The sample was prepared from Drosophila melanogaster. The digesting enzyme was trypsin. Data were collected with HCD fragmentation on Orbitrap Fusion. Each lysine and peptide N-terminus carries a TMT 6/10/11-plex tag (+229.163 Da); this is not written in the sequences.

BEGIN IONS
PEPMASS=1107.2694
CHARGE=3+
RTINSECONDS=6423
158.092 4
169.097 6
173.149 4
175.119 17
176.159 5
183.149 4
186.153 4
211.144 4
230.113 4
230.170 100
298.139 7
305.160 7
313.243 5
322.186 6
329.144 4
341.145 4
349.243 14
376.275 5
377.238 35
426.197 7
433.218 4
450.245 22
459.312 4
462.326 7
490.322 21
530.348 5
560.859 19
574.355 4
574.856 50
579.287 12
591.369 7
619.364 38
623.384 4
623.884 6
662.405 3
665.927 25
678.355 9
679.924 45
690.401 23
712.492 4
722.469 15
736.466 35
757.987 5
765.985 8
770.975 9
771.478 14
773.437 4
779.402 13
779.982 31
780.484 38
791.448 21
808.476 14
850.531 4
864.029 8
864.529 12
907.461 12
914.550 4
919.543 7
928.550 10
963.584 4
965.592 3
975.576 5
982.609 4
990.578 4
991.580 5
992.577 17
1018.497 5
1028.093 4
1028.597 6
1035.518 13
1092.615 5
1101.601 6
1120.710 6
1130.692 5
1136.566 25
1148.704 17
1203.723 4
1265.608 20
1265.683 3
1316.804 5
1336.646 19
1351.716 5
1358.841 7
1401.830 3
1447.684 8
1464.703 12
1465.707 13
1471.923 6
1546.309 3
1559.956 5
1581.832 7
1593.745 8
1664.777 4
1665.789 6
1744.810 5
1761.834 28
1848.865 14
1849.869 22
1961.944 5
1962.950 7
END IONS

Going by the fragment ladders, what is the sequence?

At charge 3+, a precursor m/z of 1107.2694 gives a neutral mass of 3318.786 Da.

y ions in order from the C-terminus, measured from water plus a proton (19.018):
y1 175.119: +156.101 = R
y2 322.186: +147.067 = F
y3 450.245: +128.059 = Q
y4 579.287: +129.042 = E
y5 678.355: +99.068 = V
y6 779.402: +101.047 = T
y7 907.461: +128.059 = Q
y8 1035.518: +128.057 = Q
y9 1136.566: +101.048 = T
y10 1265.608: +129.042 = E
y11 1336.646: +71.038 = A
y12 1464.703: +128.057 = Q
y13 1593.745: +129.042 = E
y14 1664.777: +71.032 = A
y15 1761.834: +97.057 = P
y16 1848.865: +87.031 = S
y17 1961.944: +113.079 = L/I
Remaining mass between the last y ion and MH+: 1357.85 = a gap, left open

b series (read from the N-terminus; start 1.007, a proton):
b1 377.238: +376.231 = F with the terminal +229.16
b2 490.322: +113.084 = L/I
b3 619.364: +129.042 = E
b4 690.401: +71.037 = A
b5 791.448: +101.047 = T
b6 1148.704: +357.256 = K(+229.16)
b8 1358.841: +210.137 = a gap that could be L/I + P
b9 1471.923: +113.082 = L/I

That gives FLEATK<210.137>LSPAEQAETQQTVEQFR; these steps do not settle the rest. Leu and Ile weigh the same, so both are written L.

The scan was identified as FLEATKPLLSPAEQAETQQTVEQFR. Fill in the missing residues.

210.137: PL, 210.137 by calculation
Calculated mass 3318.787 Da; observed 3318.786 Da.

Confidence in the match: 0.99
Fragment ions: 230.170: intact tag | 574.856: b6^2 | 679.924: b8^2 | 780.484: b10^2 iso1 | 619.364: b3 | 377.238: b1 | 736.466: b9^2 | 779.982: b10^2 | 1761.834: y15 | 1136.566: y9 | 690.401: b4 | 1849.869: y16 iso1 | 450.245: y3 | 490.322: b2 | 791.448: b5 | 1265.608: y10 | 1336.646: y11 | 992.577: b14^2 | 1148.704: b6 | 175.119: y1 | 1848.865: y16 | 771.478: b10-H2O^2 iso1 | 349.243: a1 | 1035.518: y8 | 1465.707: y12 iso1 | 779.402: y6 | 864.529: b12^2 iso1 | 1464.703: y12 | 907.461: y7 | 579.287: y4 | 928.550: b13^2 | 770.975: b10-H2O^2 | 678.355: y5 | 864.029: b12^2 | 1593.745: y13 | 1447.684: y12-NH3 | 298.139: internal PAE | 462.326: a2 | 591.369: a3 | 919.543: b13-H2O^2 | 1358.841: b8 | 1962.950: y17 iso1 | 305.160: y2-NH3 | 426.197: internal PAEQ | 169.097: internal PA | 1101.601: parent-NH3^3 | 1028.597: b15^2 iso1 | 1120.710: a6 | 1665.789: y14 iso1 | 1471.923: b9 | 322.186: y2 | 623.884: b7^2 iso1 | 530.348: internal ATK | 1092.615: b16^2 | 1961.944: y17 | 1130.692: b6-H2O | 1744.810: y15-NH3 | 1018.497: y8-NH3 | 773.437: b5-H2O | 1028.093: b15^2 | 211.144: internal PL | 459.312: internal TK | 230.113: internal TQ | 183.149: internal PL-CO | 329.144: internal AEQ | 1664.777: y14 | 623.384: b7^2 | 158.092: y1-NH3 | 433.218: y3-NH3 | 662.405: a4